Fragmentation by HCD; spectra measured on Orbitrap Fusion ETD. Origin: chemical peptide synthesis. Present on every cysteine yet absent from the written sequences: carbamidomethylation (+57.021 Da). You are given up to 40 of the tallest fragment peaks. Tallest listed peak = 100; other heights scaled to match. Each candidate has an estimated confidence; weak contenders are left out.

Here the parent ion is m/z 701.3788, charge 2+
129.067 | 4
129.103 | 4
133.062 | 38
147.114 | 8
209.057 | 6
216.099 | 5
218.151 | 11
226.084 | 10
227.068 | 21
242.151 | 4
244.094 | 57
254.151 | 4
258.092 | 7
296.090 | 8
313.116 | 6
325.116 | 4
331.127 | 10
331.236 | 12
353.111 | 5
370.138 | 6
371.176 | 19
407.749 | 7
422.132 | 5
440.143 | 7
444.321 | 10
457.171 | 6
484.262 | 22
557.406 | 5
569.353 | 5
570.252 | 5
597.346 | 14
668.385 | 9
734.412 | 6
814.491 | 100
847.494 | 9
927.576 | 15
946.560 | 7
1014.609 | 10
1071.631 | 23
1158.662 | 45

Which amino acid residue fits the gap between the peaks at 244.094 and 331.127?
The gap equals 87.033 and corresponds to serine (S), which has a residue mass of 87.032.

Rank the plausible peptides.
DQSGSLPCLLLAK, probability 99%

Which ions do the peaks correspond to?
129.103  y1-H2O
147.114  y1
216.099  a2
218.151  y2
226.084  b2-H2O
227.068  b2-NH3
244.094  b2
258.092  internal PC
313.116  b3-H2O
331.127  b3
331.236  y3
370.138  b4-H2O
371.176  internal LPC
407.749  y7 2+
444.321  y4
457.171  b5-H2O
484.262  internal LPCL
557.406  y5
570.252  b6-H2O
597.346  internal PCLLL
668.385  internal PCLLLA
814.491  y7
927.576  y8
1014.609  y9
1071.631  y10
1158.662  y11

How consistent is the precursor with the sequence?
Error +6.9 ppm vs. calculated m/z 701.3740.

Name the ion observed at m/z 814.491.
You are looking at y7 at m/z 814.491, which corresponds to the last 7 residues (PCLLLAK), charge 1+.

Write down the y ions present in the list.
y1, y2, y3, y4, y5, y7, y8, y9, y10 and y11.

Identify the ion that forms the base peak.
The annotation at m/z 814.491 is y7, which stands for the last 7 residues (PCLLLAK), charge 1+.